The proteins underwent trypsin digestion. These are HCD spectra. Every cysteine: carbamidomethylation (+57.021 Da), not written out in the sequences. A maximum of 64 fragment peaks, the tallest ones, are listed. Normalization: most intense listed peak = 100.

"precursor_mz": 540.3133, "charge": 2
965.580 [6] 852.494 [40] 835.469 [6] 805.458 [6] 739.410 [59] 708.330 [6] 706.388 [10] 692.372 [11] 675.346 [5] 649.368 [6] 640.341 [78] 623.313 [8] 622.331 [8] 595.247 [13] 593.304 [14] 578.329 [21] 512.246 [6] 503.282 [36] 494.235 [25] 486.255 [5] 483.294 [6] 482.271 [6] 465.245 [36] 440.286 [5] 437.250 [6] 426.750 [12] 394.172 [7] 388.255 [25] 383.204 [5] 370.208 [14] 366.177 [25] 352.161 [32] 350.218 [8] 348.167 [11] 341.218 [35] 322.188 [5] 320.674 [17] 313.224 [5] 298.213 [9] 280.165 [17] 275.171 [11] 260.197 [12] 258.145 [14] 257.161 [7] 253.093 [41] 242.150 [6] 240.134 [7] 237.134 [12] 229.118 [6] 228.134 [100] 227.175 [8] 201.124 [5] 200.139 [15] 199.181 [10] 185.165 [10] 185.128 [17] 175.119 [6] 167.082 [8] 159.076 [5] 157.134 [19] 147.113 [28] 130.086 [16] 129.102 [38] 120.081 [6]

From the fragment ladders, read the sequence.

Given a precursor m/z of 540.3133 and a charge of 2+, the neutral mass equals 1078.612 Da.

The y ladder begins at 19.018 (water plus a proton) and is read from the C-terminus:
y1 147.113: +128.095 = K
y2 275.171: +128.058 = Q
y3 388.255: +113.084 = L/I
y4 503.282: +115.027 = D
y5 640.341: +137.059 = H
y6 739.410: +99.069 = V
y7 852.494: +113.084 = L/I
y8 965.580: +113.086 = L/I
Intact peptide (MH+) less the final y ion: 114.04 = a gap consistent with N, or G + G

The b series goes from the N-terminus, and its starting value is a proton (1.007):
b2 228.134: +227.127 = a mass that would fit A + R, or L/I + N, or Q + V
b3 341.218: +113.084 = L/I
b4 440.286: +99.068 = V
b6 692.372: +252.086 = a mass that would fit D + H
b7 805.458: +113.086 = L/I
(MH+ - H2O) less the final b ion: 256.15 = a mass that would fit K + Q

What the steps support is [114.04]LLVHDLQK; they leave the rest open. Read L as L or I.

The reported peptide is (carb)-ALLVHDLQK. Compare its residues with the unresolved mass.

(carb)-A weighs 114.043, for the gap of 114.04.
The peptide's calculated mass is 1078.613 Da.

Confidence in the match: confident, 99%
Fragment assignments: {"y1+": 147.113, "y2+": 275.171, "y3+": 388.255, "y4+": 503.282, "y5+": 640.341, "y5++": 320.674, "y6+": 739.410, "y6++": 370.208, "y7+": 852.494, "y7++": 426.750, "y8+": 965.580, "y8++": 483.294, "b2+": 228.134, "b3+": 341.218, "b4+": 440.286, "b6+": 692.372, "b7+": 805.458, "y1-H2O+": 129.102, "y1-NH3+": 130.086, "y2-H2O+": 257.161, "y2-NH3+": 258.145, "y4-NH3+": 486.255, "y5-H2O+": 622.331, "y5-NH3+": 623.313, "y7-NH3+": 835.469, "a2+": 200.139, "a3+": 313.224, "int LL-CO": 199.181, "int DL-CO": 201.124, "int LL": 227.175, "int DL": 229.118, "int VH": 237.134, "int LQ": 242.150, "int HD": 253.093, "int LVH": 350.218, "int VHD": 352.161, "int HDL": 366.177, "int LVHD": 465.245, "int HDLQ": 494.235}